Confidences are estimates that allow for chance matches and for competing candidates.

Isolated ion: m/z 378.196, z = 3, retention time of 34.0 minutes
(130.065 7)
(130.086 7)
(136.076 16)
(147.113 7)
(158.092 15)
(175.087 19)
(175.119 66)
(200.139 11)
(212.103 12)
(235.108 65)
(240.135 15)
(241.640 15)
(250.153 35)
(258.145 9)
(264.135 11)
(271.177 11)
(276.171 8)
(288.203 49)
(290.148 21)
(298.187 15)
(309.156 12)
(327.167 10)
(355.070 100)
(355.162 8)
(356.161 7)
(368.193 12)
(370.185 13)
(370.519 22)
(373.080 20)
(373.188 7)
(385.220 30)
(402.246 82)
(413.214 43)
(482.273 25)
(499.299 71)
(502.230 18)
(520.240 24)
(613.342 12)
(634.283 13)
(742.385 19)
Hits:
1) DFKENPNLR - almost certain, 99%
Chemical formula: C49H77N15O16
Share of listed intensity explained: 62%
Backbone bonds with an ion: 6 of 8
Protein match: Serine/threonine-protein kinase PRP4 homolog (PRP4K, Q13523)
Measured neutral mass: 1131.566 Da
Peak identities:
ion	m/z
y1-NH3	158.092
y1	175.119
internal-NP	212.103
a2	235.108
internal-KE-H2O	240.135
y4-NH3^2	241.640
y4^2	250.153
internal-KE	258.145
y2-NH3	271.177
internal-FK	276.171
y2	288.203
b3-H2O	373.188
y3-NH3	385.220
y3	402.246
y4-NH3	482.273
y4	499.299
b4-H2O	502.230
b4	520.240
y5	613.342
b5	634.283
y6	742.385

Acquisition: The sample is from Homo sapiens. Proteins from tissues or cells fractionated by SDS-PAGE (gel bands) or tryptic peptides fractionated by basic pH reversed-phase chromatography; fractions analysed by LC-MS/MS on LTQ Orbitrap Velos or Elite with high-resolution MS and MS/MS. Sample conditions: clinical group: histologically normal; time: fetal; material: ovary; extract: SDS-PAGE gel protein fractionation; method: gel fractionation, LTQ Orbitrap Velos; fraction: 06. Digestion protease: trypsin. The peptide ions were fragmented by HCD.